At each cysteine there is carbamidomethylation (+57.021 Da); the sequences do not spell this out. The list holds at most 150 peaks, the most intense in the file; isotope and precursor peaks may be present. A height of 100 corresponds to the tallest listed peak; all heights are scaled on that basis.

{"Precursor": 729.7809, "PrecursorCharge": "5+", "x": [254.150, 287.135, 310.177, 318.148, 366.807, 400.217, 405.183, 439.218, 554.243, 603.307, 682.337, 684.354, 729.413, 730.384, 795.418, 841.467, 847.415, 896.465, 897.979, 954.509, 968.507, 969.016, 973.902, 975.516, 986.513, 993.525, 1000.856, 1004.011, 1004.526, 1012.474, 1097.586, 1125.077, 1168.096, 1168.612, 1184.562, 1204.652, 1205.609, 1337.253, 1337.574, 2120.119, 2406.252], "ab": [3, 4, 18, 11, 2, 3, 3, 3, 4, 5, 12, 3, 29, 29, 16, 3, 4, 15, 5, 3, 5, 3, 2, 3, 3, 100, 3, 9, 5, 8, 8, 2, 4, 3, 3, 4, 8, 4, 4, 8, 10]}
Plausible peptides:
- VM[Oxidation]ASQLAGNDVRPALQPPRPVPEPDPTLKDEYK, fairly high
Formula: C160H258N44O51S | Mass error: +0.4 ppm | Explained intensity: 56% | Bond coverage: 10 of 32 | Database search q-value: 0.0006 | Protein match: Velvet domain-containing protein (BJF96_g8878, A0AA45AHQ6) | Order not fixed by the main ion series: V1-A3, Q5-E23, P24-D25, Y32-K33
Peaks accounted for: y2 = 310.177, y3 = 439.218, y4 = 554.243, y5 = 682.337, y6 = 795.418, y7 = 896.465, y8 = 993.525, y10 = 1205.609, y10++ = 603.307, b3 = 318.148, b4 = 405.183, y8-H2O = 975.516, b3-CH4SO = 254.150, internal-ASQ = 287.135, internal-ASQL = 400.217, internal-PTLKDE = 684.354

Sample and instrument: The biological source of the sample is Verticillium dahliae JR2. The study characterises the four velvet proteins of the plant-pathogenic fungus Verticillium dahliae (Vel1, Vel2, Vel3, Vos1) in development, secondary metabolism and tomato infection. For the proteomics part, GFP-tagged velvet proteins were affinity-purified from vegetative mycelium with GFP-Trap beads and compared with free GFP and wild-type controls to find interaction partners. Sample conditions: strain: JR2; material: mycelium; medium: potato dextrose medium; time: 72 h growth; extract: GFP-Trap affinity pull-down. The proteins had been digested by trypsin. The instrument used was Q Exactive HF. Multiply charged fragments may be listed at their singly charged m/z, since the data were charge-deconvoluted.